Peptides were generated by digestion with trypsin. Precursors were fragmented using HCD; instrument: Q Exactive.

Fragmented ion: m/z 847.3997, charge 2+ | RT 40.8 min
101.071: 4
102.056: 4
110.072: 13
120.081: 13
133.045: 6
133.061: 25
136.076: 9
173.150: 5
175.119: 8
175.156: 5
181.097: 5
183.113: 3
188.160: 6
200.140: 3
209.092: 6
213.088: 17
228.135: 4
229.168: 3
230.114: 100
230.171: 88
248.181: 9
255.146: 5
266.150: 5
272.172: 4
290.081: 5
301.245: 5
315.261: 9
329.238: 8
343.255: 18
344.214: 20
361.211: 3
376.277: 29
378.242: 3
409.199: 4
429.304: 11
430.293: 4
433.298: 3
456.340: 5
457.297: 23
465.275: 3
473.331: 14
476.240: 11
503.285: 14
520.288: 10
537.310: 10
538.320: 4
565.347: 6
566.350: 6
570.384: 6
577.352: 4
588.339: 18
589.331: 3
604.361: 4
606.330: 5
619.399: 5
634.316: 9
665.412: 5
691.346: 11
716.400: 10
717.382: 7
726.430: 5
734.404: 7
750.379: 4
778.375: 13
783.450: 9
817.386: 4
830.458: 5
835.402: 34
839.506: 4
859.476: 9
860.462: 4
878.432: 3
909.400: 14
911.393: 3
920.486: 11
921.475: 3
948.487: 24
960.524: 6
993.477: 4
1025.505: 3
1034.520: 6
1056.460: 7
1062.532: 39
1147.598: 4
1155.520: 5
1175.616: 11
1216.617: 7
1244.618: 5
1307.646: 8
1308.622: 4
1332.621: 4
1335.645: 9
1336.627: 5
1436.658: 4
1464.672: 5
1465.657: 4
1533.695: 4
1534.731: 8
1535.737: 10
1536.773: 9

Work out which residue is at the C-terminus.
The residue is asparagine (N).

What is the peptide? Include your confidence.
#1 [+229.1629]-LC[+57.0215]MGSGLNLC[+57.0215]EPN, 99%

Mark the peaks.
102.056: Imm-E, 133.045: Imm-C(cam), 133.061: y1, 213.088: y2-NH3, 230.114: y2, 230.171: intact tag, 315.261: a1, 343.255: b1, 503.285: b2, 606.330: a3, 691.346: b4, 778.375: b5, 817.386: b6-H2O, 835.402: b6, 920.486: a7, 948.487: b7, 1062.532: b8, 1175.616: b9, 1307.646: a10, 1335.645: b10, 1464.672: b11

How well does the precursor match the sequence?
Expected m/z 847.3991; deviation +0.7 ppm.

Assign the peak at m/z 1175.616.
Identity of m/z 1175.616: b9 - the first 9 residues (LCMGSGLNL), charge 1+.